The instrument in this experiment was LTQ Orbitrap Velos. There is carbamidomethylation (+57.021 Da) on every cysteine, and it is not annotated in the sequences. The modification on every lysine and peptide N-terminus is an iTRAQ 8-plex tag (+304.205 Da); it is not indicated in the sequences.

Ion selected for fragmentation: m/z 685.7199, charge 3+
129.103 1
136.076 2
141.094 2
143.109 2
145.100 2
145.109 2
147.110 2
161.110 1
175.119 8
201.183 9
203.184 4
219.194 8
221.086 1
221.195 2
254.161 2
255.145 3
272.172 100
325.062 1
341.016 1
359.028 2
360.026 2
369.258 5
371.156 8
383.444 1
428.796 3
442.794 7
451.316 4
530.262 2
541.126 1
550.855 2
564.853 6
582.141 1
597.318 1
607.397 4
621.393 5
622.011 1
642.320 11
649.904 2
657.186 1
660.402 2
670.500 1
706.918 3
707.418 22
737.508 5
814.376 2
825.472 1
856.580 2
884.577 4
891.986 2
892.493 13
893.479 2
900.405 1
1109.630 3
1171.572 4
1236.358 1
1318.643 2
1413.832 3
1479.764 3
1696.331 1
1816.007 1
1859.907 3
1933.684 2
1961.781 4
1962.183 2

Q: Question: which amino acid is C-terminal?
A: Arginine, written R.

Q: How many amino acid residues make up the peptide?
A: 13 residues in total.

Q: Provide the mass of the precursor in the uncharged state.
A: Evaluating 3 × (m/z − 1.00728) gives 2054.138 Da.

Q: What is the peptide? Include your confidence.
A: KFPFLGDPSADPR (confidence 99%)

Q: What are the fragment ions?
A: 175.12 y1, 254.16 y2-H2O, 255.15 y2-NH3, 272.17 y2, 369.26 b1^2, 371.16 int(DPSA), 442.79 b2^2, 530.26 int(PFLGD), 564.85 b4^2, 621.39 b5^2, 642.32 y6, 649.90 b6^2, 707.42 b7^2, 737.51 b1, 814.38 y8, 856.58 a2, 884.58 b2, 892.49 b11^2, 1171.57 y11, 1318.64 y12, 1413.83 b7

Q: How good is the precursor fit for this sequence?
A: From the calculated m/z, 685.7210, an error of -1.5 ppm follows.